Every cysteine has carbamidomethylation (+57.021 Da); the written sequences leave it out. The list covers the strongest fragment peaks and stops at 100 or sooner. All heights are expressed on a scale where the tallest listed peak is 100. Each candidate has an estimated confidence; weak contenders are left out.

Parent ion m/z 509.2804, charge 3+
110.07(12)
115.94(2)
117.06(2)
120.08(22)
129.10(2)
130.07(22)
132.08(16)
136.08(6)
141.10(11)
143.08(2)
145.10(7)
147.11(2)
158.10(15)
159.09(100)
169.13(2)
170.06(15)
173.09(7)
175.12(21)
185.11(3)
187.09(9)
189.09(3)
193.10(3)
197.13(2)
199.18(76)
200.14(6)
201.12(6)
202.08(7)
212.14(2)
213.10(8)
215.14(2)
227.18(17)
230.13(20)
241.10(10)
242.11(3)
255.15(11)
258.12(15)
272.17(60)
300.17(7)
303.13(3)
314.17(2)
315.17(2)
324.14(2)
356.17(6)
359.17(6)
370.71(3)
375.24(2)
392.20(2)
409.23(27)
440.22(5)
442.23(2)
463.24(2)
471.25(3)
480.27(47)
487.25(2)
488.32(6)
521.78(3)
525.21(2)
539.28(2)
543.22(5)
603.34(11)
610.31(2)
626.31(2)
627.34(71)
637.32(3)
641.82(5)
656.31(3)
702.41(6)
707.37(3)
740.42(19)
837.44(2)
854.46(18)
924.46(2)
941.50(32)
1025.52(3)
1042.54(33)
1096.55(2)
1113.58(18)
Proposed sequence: LLWATSNLFAHPR
Match confidence: 0.99
Modifications: none | Elemental formula: C72H108N20O17 | Monoisotopic mass: 1524.8201 Da | Bonds covered: 11 of 12 | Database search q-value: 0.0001 | Species: Dreissena polymorpha | Neutral mass: 1524.819 Da | Order not fixed by the main ion series: none
Labelled peaks: 110.07 = imm H; 120.08 = imm F; 145.10 = int(AT-CO); 159.09 = imm W; 173.09 = int(AT); 175.12 = y1; 189.09 = int(TS); 199.18 = a2; 202.08 = int(SN); 227.18 = b2; 230.13 = int(WA-CO); 255.15 = y2-NH3; 258.12 = int(WA); 272.17 = y2; 300.17 = int(LW); 303.13 = int(TSN); 314.17 = y5²⁺; 315.17 = int(SNL); 356.17 = int(FAH); 359.17 = int(WAT); 370.71 = y6²⁺; 392.20 = y3-NH3; 409.23 = y3; 463.24 = y4-NH3; 471.25 = y8²⁺; 480.27 = y4; 521.78 = y9²⁺; 610.31 = y5-NH3; 627.34 = y5; 641.82 = y11-NH3²⁺; 740.42 = y6; 837.44 = y7-NH3; 854.46 = y7; 924.46 = y8-NH3; 941.50 = y8; 1025.52 = y9-NH3; 1042.54 = y9; 1096.55 = y10-NH3; 1113.58 = y10
Another precursor seems to contribute: VPVQDVSVVDLTVR (3+), giving 197.13 = b2; 375.24 = y3; 488.32 = y4; 539.28 = b5; 603.34 = y5; 702.41 = y6

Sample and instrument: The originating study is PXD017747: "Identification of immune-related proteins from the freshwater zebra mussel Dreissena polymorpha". Sample source (organism): Dreissena polymorpha. Proteolysis was carried out with trypsin. The data come from Q Exactive HF.